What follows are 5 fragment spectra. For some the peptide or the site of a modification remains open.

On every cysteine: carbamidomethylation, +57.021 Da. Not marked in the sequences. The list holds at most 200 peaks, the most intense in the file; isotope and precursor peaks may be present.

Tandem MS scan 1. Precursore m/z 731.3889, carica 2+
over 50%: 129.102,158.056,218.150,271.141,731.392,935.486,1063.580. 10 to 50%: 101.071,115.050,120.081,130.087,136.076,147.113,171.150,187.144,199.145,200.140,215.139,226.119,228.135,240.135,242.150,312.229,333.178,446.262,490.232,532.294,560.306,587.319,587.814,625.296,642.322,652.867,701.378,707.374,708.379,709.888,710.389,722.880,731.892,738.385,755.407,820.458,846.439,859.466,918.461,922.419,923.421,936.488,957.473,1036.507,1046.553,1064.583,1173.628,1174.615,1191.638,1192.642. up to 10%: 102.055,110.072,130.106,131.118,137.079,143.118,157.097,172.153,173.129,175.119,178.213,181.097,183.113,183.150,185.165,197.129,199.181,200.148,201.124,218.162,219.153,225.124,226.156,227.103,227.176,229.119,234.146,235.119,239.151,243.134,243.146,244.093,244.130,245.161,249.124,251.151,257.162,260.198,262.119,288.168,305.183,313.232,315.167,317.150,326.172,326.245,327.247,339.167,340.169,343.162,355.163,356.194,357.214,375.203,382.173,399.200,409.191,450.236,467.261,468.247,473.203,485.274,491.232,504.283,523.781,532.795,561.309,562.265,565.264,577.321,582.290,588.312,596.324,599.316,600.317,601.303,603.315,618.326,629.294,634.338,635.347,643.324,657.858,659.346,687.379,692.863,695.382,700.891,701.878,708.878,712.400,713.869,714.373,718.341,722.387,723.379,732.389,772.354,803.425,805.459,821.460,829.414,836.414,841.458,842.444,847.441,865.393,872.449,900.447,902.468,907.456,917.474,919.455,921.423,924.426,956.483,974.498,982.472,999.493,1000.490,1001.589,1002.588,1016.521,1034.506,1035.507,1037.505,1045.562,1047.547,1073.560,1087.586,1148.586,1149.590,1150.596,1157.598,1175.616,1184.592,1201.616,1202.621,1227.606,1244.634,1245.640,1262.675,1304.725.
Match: [Acetyl]-N[Deamidated]LQKDIFNLDAK [strong, 90%]
Mods: acetylation on the N-terminus and deamidation on N1 | Molecular formula: C65H104N16O22 | Observed mass: 1460.763 Da
Fragment matches: y9+ at 1063.580, y8+ at 935.486, parent++ at 731.392, y2+ at 218.150, y1-H2O+ at 129.102, y1+ at 147.113, y6+ at 707.374, y2-H2O+ at 200.140, y3+ at 333.178, y7+ at 820.458, parent++ isotope at 731.892, y9+ isotope at 1064.583, immonium F at 120.081, y5+ at 560.306, y8+ isotope at 936.488, y10-NH3+ at 1174.615, y10+ at 1191.638, NL internal at 228.135, y1-NH3+ at 130.087, y8-NH3+ at 918.461, y9-NH3+ at 1046.553, y4+ at 446.262, immonium Q at 101.071, y10-NH3++ at 587.814, y9++ at 532.294, y10-H2O++ at 587.319, y6+ isotope at 708.379, LQ internal at 242.150, y10+ isotope at 1192.642, y10-H2O+ at 1173.628, DIFN internal at 490.232, y11++ at 652.867, y7+ isotope at 821.460, y8-H2O+ at 917.474, y2-NH3+ at 201.124, FN internal at 262.119, y10-NH3+ isotope at 1175.616, DI internal at 229.119, LQKD internal at 485.274, y9-H2O+ at 1045.562, NLD internal at 343.162, y9-NH3++ at 523.781, KD internal at 244.130, y9-NH3+ isotope at 1047.547, y10++ at 596.324, y8++ at 468.247, KDIF internal at 504.283, y3-H2O+ at 315.167, y11+ at 1304.725, y10-NH3++ isotope at 588.312, QK internal at 257.162, y8-NH3+ isotope at 919.455, b7+ at 902.468, y9++ isotope at 532.795, KDI internal at 357.214, y7-NH3+ at 803.425, parent++ 2nd isotope at 732.389, y5+ isotope at 561.309, IFN internal at 375.203, y1-H2O+ isotope at 130.106, a2+ at 243.134, y2+ isotope at 219.153, DIFN internal isotope at 491.232

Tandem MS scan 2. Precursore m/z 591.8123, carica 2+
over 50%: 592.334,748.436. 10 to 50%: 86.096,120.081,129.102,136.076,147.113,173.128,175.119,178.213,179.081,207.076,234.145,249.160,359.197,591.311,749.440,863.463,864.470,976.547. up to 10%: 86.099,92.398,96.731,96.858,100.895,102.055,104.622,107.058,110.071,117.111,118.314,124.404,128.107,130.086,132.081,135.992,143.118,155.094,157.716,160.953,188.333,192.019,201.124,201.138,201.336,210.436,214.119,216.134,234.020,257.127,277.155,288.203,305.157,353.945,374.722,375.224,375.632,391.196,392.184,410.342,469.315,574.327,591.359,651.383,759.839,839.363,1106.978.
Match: [Acetyl]-YIDPSYIIR picked at isotope +1 [strong, 90%]
Mods: acetylation on the N-terminus | Molecular formula: C56H84N12O16 | Observed mass: 1181.610 Da (M+1 peak)
Fragment matches: y6+ at 748.436, y6+ isotope at 749.440, y7+ at 863.463, immonium Y at 136.076, immonium L/I at 86.096, y1+ at 175.119, y7+ isotope at 864.470, y8+ at 976.547, parent++ at 591.311, y6++ at 374.722, y5+ at 651.383, PSYII internal at 574.327, y6++ isotope at 375.224, y2+ at 288.203

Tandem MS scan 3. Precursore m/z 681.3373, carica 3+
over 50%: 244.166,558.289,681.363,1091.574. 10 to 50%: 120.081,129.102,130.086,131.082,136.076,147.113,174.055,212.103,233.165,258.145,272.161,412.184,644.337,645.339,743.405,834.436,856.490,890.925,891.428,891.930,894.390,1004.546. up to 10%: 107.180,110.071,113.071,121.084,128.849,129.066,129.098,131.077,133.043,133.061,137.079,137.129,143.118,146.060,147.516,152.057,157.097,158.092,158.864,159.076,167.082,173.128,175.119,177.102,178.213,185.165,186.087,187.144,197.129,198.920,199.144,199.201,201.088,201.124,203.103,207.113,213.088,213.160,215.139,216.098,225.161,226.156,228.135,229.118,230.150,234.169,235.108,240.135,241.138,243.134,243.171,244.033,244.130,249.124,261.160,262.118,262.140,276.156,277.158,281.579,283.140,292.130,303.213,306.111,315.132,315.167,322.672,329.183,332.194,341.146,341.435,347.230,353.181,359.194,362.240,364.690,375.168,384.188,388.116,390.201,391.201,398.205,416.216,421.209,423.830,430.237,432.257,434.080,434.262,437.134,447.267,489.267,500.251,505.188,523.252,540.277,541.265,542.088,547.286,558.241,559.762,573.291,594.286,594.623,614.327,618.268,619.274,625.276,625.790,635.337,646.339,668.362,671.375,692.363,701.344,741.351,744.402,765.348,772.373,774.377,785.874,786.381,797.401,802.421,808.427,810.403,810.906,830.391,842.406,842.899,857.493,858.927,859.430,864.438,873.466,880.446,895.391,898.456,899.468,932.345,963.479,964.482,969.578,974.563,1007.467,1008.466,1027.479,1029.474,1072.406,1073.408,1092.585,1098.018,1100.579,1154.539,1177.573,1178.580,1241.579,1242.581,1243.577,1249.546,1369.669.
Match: FIPNAEKSFLEEM[Oxidation]VQDK picked at isotope +1 [strong, 90%]
Mods: oxidation on M13 | Molecular formula: C91H141N21O30S | Observed mass: 2040.990 Da (M+1 peak)
Fragment matches: a2+ at 233.165, immonium F at 120.081, y1-H2O+ at 129.102, y15++ isotope at 891.428, y1+ at 147.113, y15++ at 890.925, y1-NH3+ at 130.086, PNAE internal at 412.184, y7+ at 894.390, y15++ 2nd isotope at 891.930, y15-CH4SO++ at 858.927, PNA internal at 283.140, y15+++ isotope at 594.623, y4+ at 489.267, y6+ at 765.348, y15-CH4SO++ isotope at 859.430, y10+ at 1241.579, b2+ at 261.160, y2+ at 262.140, y8+ at 1007.467, PNAEK internal at 540.277, y7+ isotope at 895.391, y10+ isotope at 1242.581, y14-CH4SO++ at 810.403, y3+ at 390.201, y14++ isotope at 842.899, y15+++ at 594.286, y6-CH4SO+ at 701.344, y9+ at 1154.539, y10-CH4SO+ at 1177.573, a2+ isotope at 234.169, y10+ 2nd isotope at 1243.577, y10-CH4SO+ isotope at 1178.580, y14++ at 842.406, y7-CH4SO+ at 830.391, y8+ isotope at 1008.466, AEKS internal at 416.216, y11+ at 1369.669, y3+ isotope at 391.201, immonium F isotope at 121.084, AEK internal at 329.183, y14-CH4SO++ isotope at 810.906, y2-H2O+ at 244.130, NAE internal at 315.132, M[Oxidation]VQ internal at 375.168, y12-NH3++ at 741.351

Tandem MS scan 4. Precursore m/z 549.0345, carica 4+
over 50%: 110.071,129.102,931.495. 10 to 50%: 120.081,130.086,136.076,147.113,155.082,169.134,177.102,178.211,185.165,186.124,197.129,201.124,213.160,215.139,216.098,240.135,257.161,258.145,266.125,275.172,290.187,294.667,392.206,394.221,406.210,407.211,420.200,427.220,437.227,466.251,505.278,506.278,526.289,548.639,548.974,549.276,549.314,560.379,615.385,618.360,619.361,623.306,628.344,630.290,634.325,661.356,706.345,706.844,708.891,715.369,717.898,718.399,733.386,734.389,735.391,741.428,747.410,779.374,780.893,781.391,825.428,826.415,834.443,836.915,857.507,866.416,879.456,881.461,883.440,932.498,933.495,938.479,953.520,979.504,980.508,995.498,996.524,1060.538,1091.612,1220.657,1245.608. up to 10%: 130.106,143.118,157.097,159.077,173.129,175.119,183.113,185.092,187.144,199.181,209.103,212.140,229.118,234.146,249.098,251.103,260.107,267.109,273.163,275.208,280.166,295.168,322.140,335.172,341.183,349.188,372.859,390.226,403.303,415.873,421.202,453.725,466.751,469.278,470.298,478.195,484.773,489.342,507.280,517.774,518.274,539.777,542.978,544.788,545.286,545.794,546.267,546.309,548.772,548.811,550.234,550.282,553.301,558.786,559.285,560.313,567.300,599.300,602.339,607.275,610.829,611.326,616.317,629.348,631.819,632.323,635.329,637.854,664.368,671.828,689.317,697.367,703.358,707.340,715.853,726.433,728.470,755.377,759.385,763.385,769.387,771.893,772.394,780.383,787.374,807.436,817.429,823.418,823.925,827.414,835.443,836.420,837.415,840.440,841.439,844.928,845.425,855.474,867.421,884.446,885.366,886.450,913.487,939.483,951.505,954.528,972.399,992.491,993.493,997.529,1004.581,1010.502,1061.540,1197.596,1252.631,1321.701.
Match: none found
Observed mass: 2192.109 Da

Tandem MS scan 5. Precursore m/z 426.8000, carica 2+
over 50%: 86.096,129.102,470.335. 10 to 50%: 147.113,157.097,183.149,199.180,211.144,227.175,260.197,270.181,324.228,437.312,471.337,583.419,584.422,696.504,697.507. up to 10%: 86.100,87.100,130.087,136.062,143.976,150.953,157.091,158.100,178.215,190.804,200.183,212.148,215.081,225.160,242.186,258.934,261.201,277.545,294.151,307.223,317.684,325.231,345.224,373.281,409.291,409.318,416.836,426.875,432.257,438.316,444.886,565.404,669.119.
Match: [Acetyl]-LLIPLIK picked at isotope +1 [strong, 90%]
Mods: acetylation on the N-terminus | Molecular formula: C43H78N8O9 | Observed mass: 851.585 Da (M+1 peak)
Fragment matches: immonium L/I at 86.096, y4+ at 470.335, y1-H2O+ at 129.102, IP internal at 211.144, y5+ at 583.419, LIP internal at 324.228, y2+ at 260.197, LI-CO internal at 199.180, y4+ isotope at 471.337, y6+ at 696.504, LI internal at 227.175, IP-CO internal at 183.149, y1+ at 147.113, y5+ isotope at 584.422, LIPL internal at 437.312, y6+ isotope at 697.507, y3+ at 373.281, y2-H2O+ at 242.186, immonium L/I isotope at 87.100, LIP internal isotope at 325.231, y2+ isotope at 261.201, IP internal isotope at 212.148, LI-CO internal isotope at 200.183, LIPL internal isotope at 438.316, y1-NH3+ at 130.087

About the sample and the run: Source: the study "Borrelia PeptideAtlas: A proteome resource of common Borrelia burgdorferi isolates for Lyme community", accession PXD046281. Biological source: Borreliella burgdorferi.